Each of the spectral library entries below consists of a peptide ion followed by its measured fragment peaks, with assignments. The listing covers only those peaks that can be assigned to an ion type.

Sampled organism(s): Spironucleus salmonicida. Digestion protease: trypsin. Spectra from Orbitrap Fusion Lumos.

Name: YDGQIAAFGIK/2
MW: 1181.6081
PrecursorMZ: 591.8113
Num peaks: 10
136.075 605 immonium Y
251.101 143 a2
279.096 161 b2
317.217 123 y3
464.284 161 y4
535.320 165 y5
606.360 999 y6
719.442 699 y7
904.519 585 y9
1019.543 243 y10
How sure: 99%

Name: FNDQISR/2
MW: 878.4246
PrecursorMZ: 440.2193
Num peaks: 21
120.081 999 immonium F
158.092 30 y1-NH3
175.118 208 y1
234.123 35 a2
244.092 97 internal DQ
245.091 167 b2-NH3
245.124 66 y2-NH3
262.119 125 b2
262.150 250 y2
358.134 20 internal NDQ
359.134 24 b3-H2O
360.118 19 b3-NH3
375.234 384 y3
377.144 155 b3
486.263 131 y4-NH3
503.292 406 y4
505.206 19 b4
601.295 25 y5-NH3
618.318 809 y5
715.334 241 y6-NH3
732.361 634 y6
How sure: 99%